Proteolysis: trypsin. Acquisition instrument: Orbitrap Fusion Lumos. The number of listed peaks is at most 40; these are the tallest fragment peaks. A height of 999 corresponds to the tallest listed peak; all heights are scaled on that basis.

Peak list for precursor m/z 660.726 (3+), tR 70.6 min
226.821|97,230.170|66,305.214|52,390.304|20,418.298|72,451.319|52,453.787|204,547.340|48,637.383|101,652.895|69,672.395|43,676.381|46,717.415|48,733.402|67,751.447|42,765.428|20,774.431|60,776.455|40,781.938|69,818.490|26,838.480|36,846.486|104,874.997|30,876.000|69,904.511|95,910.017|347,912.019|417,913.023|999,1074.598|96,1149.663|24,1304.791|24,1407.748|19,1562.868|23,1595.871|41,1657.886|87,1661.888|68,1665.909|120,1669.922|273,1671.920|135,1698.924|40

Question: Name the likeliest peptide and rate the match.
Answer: [TMTpro]-LEEGLVELRGEK[TMTpro] (0.99)

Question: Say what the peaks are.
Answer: cleaved tag (305.214), a1 (390.304), b1 (418.298), y1 (451.319), y5^2 (453.787), b2 (547.340), y3 (637.383), y9^2 (652.895), b9^2 (672.395), b3 (676.381), y10^2 (717.415), b4 (733.402), b11^2 (765.428), y4-17 (776.455), y11^2 (781.938), a5 (818.490), b5 (846.486), b7 (1074.598), y9 (1304.791), y11 (1562.868)

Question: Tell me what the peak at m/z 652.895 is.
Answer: m/z 652.895, ion y9^2, the last 9 residues (GLVELRGEK), charge 2+.

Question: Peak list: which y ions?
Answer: y1, y3, y5, y9, y10 and y11.